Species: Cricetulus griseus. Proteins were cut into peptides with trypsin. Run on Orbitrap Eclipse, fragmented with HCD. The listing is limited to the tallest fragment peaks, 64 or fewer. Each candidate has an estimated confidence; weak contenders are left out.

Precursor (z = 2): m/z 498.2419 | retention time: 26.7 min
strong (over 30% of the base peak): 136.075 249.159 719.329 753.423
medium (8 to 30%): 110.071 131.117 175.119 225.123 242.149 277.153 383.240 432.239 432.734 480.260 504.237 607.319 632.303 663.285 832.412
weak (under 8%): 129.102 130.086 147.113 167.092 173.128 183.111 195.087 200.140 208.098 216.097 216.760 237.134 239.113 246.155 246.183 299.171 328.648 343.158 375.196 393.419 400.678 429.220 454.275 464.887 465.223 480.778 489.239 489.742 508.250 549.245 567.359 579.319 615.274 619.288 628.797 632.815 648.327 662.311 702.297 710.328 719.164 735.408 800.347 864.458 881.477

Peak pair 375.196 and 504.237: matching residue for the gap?
A difference of 129.041 is observed; it matches glutamate (E), residue mass 129.043.

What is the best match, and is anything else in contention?
1. YLSQEEAR (secure)

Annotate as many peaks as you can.
136.08 Y immonium
175.12 y1
216.10 SQ internal
246.16 y2
249.16 a2
277.15 b2
375.20 y3
489.24 prec-H2O^2
504.24 y4
615.27 y5-NH3
632.30 y5
702.30 y6-NH3
719.33 y6
832.41 y7

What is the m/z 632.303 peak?
The peak at m/z 632.303 comes from y5, that is, the last 5 residues (QEEAR), charge 1+.

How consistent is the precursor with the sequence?
Compared with the calculated m/z (498.2433), the error amounts to -2.7 ppm.